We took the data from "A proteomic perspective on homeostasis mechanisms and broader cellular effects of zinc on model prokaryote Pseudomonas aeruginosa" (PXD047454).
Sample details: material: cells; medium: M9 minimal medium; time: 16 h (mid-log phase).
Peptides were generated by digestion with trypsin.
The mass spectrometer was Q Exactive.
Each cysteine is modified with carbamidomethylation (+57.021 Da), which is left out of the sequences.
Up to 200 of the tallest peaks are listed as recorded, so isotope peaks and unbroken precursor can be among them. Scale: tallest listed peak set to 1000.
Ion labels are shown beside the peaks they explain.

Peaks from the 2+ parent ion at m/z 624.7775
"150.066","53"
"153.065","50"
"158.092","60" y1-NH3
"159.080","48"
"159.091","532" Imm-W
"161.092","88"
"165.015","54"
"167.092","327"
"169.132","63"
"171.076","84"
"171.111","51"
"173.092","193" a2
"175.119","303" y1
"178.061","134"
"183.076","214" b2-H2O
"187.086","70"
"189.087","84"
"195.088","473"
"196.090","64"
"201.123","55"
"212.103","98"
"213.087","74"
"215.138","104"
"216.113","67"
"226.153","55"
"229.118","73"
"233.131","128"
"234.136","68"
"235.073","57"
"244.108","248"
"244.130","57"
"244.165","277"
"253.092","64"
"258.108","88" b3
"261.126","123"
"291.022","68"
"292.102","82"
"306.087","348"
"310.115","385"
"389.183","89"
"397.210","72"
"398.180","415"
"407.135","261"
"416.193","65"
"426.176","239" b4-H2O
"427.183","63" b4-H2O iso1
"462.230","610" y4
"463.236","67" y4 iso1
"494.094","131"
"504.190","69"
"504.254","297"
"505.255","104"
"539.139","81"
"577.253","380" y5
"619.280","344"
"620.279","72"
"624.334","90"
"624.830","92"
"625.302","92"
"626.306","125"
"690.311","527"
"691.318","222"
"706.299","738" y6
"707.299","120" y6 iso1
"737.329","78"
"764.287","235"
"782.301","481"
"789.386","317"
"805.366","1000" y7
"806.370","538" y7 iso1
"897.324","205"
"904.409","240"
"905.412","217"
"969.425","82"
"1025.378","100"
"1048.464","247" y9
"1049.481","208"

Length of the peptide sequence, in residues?
Residue count: 11.

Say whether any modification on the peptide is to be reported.
Modifications to report: none.

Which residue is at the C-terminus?
The residue is arginine (R).

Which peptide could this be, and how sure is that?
{"EAGWVEDTGER": "99%"}
Probably mixed in: M(ox)IQTQSM(ox)LDVADNSGAR, 3+, precursor 623.62. Ions: b2 261.126, b3 389.183, y5 504.254, y6 619.280, y7 690.311, y8 789.386, y9 904.409